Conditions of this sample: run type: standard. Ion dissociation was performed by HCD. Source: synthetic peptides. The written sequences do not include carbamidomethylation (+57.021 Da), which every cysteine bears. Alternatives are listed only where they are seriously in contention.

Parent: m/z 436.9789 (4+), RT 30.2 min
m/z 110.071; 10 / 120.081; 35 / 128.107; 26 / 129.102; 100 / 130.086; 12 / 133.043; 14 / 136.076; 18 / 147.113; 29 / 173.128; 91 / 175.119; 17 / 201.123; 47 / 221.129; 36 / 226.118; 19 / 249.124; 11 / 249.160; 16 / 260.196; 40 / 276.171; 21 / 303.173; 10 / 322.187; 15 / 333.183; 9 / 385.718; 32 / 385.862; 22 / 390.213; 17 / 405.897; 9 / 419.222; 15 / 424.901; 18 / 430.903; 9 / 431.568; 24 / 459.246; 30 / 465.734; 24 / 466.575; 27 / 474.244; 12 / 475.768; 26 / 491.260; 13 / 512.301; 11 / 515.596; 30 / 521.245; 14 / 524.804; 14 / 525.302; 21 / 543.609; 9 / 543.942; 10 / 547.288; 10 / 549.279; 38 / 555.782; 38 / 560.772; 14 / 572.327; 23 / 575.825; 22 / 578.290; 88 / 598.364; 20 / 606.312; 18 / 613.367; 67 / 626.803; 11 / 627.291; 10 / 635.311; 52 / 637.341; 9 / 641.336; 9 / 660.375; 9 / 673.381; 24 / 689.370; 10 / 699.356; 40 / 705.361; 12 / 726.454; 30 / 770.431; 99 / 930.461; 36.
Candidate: VTFKNPQCPTLHFR
Certainty: confident, 99%
Lower-ranked matches: none
Mods: only the fixed ones
Calculated monoisotopic mass: 1743.8879 Da
Precursor error: -0.8 ppm
Explained intensity: 57%
Order not shown by the fragments: P6-Q7
Annotated peaks:
- Imm-H, 110.071
- Imm-F, 120.081
- Imm-C(cam), 133.043
- a2, 173.128
- y1, 175.119
- b2, 201.123
- internal TF-CO, 221.129
- internal PQ, 226.118
- internal TF, 249.124
- internal FK, 276.171
- y2, 322.187
- y6++, 385.718
- y9+++, 385.862
- internal FKN, 390.213
- y3, 459.246
- y7++, 465.734
- y11+++, 466.575
- internal TFKN, 491.260
- y12+++, 515.596
- y8-NH3++, 521.245
- y13+++, 549.279
- y4, 572.327
- y9++, 578.290
- y10-NH3++, 626.803
- y10++, 635.311
- y5, 673.381
- y11++, 699.356
- y6, 770.431
- y7, 930.461